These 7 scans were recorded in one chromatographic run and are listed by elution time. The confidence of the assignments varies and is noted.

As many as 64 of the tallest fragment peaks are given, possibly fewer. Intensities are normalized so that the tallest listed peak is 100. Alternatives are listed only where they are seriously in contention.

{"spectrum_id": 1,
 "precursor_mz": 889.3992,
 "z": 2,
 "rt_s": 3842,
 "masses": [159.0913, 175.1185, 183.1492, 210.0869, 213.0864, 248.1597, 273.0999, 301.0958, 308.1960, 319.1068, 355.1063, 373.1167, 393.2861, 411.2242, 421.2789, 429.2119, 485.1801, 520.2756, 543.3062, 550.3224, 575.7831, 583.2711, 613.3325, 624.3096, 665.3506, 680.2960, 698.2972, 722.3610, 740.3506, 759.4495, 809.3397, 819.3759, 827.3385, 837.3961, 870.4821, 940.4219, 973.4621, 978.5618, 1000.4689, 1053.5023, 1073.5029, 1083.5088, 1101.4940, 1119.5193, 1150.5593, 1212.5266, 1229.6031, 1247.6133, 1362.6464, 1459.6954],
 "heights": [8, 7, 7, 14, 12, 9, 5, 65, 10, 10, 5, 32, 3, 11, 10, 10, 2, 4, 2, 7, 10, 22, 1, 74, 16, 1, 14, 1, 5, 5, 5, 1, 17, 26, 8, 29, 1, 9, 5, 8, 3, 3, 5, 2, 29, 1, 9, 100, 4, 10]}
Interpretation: ASC(cam)PDPPIIEN(deam)GDYTK [99%]
Annotated peaks:
m/z 213.0864: internal PD
m/z 248.1597: y2
m/z 301.0958: b3-18
m/z 308.1960: internal PPI
m/z 319.1068: b3
m/z 373.1167: internal C(cam)PD
m/z 411.2242: y3
m/z 421.2789: internal PPII
m/z 520.2756: internal PDPPI
m/z 550.3224: internal PPIIE
m/z 575.7831: y10(2+)
m/z 583.2711: y5
m/z 624.3096: y11(2+)
m/z 665.3506: internal PPIIEN(deam)
m/z 698.2972: y6
m/z 827.3385: y7
m/z 940.4219: y8
m/z 1053.5023: y9
m/z 1150.5593: y10
m/z 1229.6031: y11-18
m/z 1247.6133: y11
m/z 1362.6464: y12
m/z 1459.6954: y13

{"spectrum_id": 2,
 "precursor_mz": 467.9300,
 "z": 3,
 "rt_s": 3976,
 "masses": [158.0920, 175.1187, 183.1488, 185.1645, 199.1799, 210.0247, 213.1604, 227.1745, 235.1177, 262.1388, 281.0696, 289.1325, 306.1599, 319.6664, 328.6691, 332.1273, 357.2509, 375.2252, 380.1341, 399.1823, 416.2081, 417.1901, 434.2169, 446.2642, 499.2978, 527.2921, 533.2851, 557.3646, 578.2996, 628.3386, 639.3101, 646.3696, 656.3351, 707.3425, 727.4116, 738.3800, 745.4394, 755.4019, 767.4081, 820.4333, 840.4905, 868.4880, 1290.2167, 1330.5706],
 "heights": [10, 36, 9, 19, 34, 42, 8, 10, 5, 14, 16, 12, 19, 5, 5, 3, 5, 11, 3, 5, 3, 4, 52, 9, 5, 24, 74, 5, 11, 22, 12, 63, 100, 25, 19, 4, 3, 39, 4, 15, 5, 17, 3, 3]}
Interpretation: QRLEEVLVQMR isolated at M+1 [99%]
Annotated peaks:
m/z 158.0920: y1-17
m/z 175.1187: y1
m/z 185.1645: internal VL-28
m/z 213.1604: internal VL
m/z 289.1325: y2-17
m/z 306.1599: y2
m/z 319.6664: b5-18(2+)
m/z 328.6691: b5(2+)
m/z 416.2081: y3-18
m/z 417.1901: y3-17
m/z 434.2169: y3
m/z 499.2978: a4
m/z 527.2921: b4
m/z 533.2851: y4
m/z 628.3386: y10-17(2+)
m/z 639.3101: b5-17
m/z 646.3696: y5
m/z 656.3351: b5
m/z 727.4116: a6
m/z 738.3800: b6-17
m/z 745.4394: y6
m/z 755.4019: b6
m/z 840.4905: a7
m/z 868.4880: b7

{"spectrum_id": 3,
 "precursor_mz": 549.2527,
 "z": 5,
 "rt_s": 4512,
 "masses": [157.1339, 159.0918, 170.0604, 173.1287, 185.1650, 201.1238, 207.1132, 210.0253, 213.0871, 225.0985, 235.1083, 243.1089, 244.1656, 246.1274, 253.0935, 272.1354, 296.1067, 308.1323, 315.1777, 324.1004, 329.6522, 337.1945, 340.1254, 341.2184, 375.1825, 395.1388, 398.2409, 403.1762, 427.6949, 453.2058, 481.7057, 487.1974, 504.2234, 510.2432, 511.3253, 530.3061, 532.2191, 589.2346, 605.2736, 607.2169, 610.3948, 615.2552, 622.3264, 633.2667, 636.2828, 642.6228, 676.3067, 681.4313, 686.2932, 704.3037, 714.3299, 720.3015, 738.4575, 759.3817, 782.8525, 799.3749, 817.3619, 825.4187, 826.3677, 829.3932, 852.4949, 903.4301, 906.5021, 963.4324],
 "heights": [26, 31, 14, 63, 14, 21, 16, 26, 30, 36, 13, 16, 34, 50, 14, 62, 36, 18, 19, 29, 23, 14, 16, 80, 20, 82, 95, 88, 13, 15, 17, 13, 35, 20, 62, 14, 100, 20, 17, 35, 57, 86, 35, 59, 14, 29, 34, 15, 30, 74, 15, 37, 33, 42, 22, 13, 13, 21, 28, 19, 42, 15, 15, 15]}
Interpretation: RDMETALC(cam)LSHDFFC(cam)VHSEMKK isolated at M+1 [90%]
Annotated peaks:
m/z 272.1354: b2
m/z 308.1323: b5-18(2+)
m/z 340.1254: internal SHD
m/z 375.1825: a3
m/z 403.1762: b3
m/z 487.1974: internal SHDF
m/z 504.2234: a4
m/z 532.2191: b4
m/z 605.2736: a5
m/z 615.2552: b5-18
m/z 622.3264: y5
m/z 633.2667: b5
m/z 676.3067: a6
m/z 686.2932: b6-18
m/z 704.3037: b6
m/z 714.3299: y11(2+)
m/z 759.3817: y6
m/z 782.8525: y12(2+)
m/z 799.3749: b7-18
m/z 817.3619: y13-18(2+)
m/z 826.3677: y13(2+)

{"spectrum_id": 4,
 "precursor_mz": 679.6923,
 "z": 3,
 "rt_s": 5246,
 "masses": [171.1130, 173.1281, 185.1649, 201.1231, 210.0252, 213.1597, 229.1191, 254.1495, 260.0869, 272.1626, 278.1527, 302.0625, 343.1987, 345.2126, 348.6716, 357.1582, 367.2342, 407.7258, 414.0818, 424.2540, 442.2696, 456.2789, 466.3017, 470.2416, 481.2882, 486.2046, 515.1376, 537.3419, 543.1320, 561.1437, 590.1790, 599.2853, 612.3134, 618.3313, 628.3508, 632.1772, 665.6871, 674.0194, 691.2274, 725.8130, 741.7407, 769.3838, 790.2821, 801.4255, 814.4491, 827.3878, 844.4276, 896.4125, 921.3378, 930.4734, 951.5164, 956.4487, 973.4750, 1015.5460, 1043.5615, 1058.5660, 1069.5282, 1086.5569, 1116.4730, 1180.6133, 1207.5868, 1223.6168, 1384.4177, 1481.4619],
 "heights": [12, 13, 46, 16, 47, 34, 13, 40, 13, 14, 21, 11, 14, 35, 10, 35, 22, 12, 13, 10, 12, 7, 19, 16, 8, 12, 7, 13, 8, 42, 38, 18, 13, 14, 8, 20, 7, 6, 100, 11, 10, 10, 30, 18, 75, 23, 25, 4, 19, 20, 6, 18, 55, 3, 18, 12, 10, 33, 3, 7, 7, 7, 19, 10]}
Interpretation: (carb)-RPIAFTDEIHPVC(cam)LPTK [25%] or something else [75%]
Annotated peaks:
m/z 345.2126: y3
m/z 357.1582: internal PVC(cam)
m/z 407.7258: y7(2+)
m/z 470.2416: internal PVC(cam)L
m/z 481.2882: b4
m/z 612.3134: b10(2+)
m/z 618.3313: y5
m/z 628.3508: b5
m/z 674.0194: parent-17(3+)
m/z 814.4491: y7
m/z 844.4276: b7
m/z 951.5164: y8
m/z 956.4487: b8-17
m/z 973.4750: b8
m/z 1058.5660: a9
m/z 1069.5282: b9-17
m/z 1086.5569: b9
m/z 1223.6168: b10

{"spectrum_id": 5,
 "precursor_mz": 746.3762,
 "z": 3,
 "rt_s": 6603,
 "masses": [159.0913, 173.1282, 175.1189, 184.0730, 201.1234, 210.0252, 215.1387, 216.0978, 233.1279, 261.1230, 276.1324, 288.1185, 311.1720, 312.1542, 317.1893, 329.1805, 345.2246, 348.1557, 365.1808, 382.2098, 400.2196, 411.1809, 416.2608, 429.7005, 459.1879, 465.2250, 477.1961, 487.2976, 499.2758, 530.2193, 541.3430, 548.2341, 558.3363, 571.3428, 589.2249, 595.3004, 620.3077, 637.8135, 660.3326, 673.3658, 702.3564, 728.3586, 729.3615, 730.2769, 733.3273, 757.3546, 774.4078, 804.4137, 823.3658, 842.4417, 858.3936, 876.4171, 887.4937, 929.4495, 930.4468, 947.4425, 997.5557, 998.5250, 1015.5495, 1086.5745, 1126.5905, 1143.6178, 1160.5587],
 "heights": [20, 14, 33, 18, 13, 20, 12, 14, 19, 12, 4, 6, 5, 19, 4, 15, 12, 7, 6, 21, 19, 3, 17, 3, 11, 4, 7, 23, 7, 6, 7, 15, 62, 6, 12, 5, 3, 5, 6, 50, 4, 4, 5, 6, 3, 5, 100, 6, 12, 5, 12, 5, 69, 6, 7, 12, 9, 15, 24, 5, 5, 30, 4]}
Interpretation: QSLAPYSEAFGAQLTDAAAAVR [99%]
Annotated peaks:
m/z 173.1282: internal SL-28
m/z 175.1189: y1
m/z 201.1234: internal SL
m/z 215.1387: internal LT
m/z 216.0978: b2
m/z 233.1279: internal PY-28
m/z 261.1230: internal PY
m/z 276.1324: internal AFG
m/z 288.1185: internal SEA
m/z 311.1720: b3-18
m/z 312.1542: b3-17
m/z 329.1805: b3
m/z 345.2246: y3
m/z 348.1557: internal PYS
m/z 382.2098: b4-18
m/z 400.2196: b4
m/z 416.2608: y4
m/z 477.1961: internal PYSE
m/z 487.2976: y5
m/z 499.2758: y10-18(2+)
m/z 548.2341: internal PYSEA
m/z 558.3363: y6
m/z 660.3326: b6
m/z 673.3658: y7
m/z 729.3615: b7-18
m/z 774.4078: y8
m/z 858.3936: b8-18
m/z 876.4171: b8
m/z 887.4937: y9
m/z 929.4495: b9-18
m/z 947.4425: b9
m/z 997.5557: y10-18
m/z 998.5250: y10-17
m/z 1015.5495: y10
m/z 1086.5745: y11
m/z 1126.5905: y12-17
m/z 1143.6178: y12

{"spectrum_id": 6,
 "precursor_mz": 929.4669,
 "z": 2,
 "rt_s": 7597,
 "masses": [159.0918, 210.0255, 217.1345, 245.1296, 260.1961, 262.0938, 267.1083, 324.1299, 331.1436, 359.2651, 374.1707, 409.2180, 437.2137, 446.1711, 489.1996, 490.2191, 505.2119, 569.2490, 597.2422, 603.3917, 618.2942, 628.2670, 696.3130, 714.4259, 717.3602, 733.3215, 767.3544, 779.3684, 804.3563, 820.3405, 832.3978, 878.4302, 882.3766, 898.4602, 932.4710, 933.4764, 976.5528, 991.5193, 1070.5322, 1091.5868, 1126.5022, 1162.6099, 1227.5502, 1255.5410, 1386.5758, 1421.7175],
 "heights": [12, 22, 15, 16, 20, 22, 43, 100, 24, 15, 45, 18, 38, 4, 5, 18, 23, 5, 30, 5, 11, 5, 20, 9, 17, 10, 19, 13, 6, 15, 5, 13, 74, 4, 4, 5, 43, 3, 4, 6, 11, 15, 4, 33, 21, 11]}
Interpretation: (fo)-THGIC(cam)VADPFEMIVLK [85%] or something else [15%]
Annotated peaks:
m/z 217.1345: internal PF-28
m/z 245.1296: internal PF
m/z 260.1961: y2
m/z 267.1083: b2
m/z 324.1299: b3
m/z 331.1436: internal GIC(cam)
m/z 359.2651: y3
m/z 374.1707: internal PFE
m/z 409.2180: a4
m/z 437.2137: b4
m/z 446.1711: internal C(cam)VAD
m/z 489.1996: internal DPFE
m/z 490.2191: b9(2+)
m/z 505.2119: internal PFEM
m/z 569.2490: a5
m/z 597.2422: b5
m/z 603.3917: y5
m/z 618.2942: internal PFEMI
m/z 628.2670: b11(2+)
m/z 696.3130: b6
m/z 714.4259: y6-18
m/z 717.3602: internal PFEMIV
m/z 767.3544: b7
m/z 882.3766: b8
m/z 976.5528: y8
m/z 1091.5868: y9
m/z 1126.5022: b10
m/z 1162.6099: y10
m/z 1227.5502: a11
m/z 1255.5410: b11
m/z 1386.5758: b12
m/z 1421.7175: y12

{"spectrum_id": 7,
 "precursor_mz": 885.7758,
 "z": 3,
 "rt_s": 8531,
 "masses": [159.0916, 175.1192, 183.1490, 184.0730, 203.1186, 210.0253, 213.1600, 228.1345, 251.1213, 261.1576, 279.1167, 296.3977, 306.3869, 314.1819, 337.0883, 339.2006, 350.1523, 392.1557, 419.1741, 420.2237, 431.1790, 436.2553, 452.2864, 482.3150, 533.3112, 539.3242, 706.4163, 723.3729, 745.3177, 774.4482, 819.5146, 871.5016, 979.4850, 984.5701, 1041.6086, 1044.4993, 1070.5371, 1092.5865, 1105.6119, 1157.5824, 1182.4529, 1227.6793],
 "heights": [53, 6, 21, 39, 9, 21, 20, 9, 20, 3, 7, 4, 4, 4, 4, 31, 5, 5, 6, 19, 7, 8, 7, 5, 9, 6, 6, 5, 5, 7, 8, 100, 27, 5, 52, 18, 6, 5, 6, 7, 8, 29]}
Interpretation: FMASM(ox)GTNDSASPLWGLPLQLSWK isolated at M+2 [55%] or FMASMGTNDSASP(ox)LWGLPLQLSWK isolated at M+2 [25%] or something else [20%]
The doubt is over which residue is modified.
Annotated peaks for the leading candidate:
m/z 159.0916: imm(W)
m/z 251.1213: a2
m/z 279.1167: b2
m/z 339.2006: internal PLQ
m/z 350.1523: b3
m/z 419.1741: b4-18
m/z 420.2237: y3
m/z 436.2553: y7(2+)
m/z 452.2864: internal LPLQ
m/z 533.3112: y4
m/z 774.4482: y6
m/z 871.5016: y7
m/z 1041.6086: y9
m/z 1227.6793: y10

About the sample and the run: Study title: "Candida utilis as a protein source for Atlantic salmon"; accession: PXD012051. The sample comes from Salmo salar. The sample: material: blood plasma. Enzymatic digestion was performed using trypsin. The measurements were made on Q Exactive.